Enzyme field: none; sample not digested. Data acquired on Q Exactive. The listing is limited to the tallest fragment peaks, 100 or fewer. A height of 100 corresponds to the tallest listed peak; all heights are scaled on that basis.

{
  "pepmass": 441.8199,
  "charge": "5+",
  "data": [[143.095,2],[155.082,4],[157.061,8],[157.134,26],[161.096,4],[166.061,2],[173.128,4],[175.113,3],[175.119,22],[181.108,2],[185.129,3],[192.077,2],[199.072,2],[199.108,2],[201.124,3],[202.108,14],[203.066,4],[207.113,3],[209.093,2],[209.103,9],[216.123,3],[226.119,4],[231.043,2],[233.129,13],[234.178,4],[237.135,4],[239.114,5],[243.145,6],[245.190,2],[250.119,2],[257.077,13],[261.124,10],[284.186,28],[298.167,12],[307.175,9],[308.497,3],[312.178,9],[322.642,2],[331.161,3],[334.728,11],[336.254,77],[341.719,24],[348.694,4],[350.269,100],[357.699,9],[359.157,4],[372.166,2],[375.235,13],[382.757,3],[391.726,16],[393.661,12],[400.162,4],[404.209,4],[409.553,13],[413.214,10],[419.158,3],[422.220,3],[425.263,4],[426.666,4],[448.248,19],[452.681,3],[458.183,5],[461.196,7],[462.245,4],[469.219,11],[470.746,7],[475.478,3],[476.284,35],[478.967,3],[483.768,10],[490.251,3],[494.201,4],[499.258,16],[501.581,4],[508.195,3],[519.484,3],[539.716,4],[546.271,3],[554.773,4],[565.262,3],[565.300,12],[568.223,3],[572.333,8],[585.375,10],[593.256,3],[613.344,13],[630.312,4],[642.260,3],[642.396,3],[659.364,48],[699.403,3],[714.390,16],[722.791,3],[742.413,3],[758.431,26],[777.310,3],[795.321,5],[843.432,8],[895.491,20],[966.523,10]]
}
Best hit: ALDKDSFSDPYAHVSFLHR - very high, 99%
Modifications: none; Elemental formula: C100H145N27O30; Calculated mass: 2204.0651 Da; Intensity explained: 27%; Backbone bonds with an ion: 12 of 18; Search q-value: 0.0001; Source protein: Myoferlin (Myof, Q69ZN7); Protein positions: 1140-1158; Protein's organism: Mus musculus
Annotated peaks: a2 at 157.134 | y1 at 175.119 | b2 at 185.129 | y2 at 312.178 | KDS internal at 331.161 | DKD internal at 359.157 | YAH internal at 372.166 | y10+++ at 409.553 | y3 at 425.263 | y7++ at 448.248 | PYAH internal at 469.219 | y8++ at 483.768 | y9++ at 565.300 | y4 at 572.333 | b6 at 630.312 | y5 at 659.364 | y6 at 758.431 | y7 at 895.491 | y8 at 966.523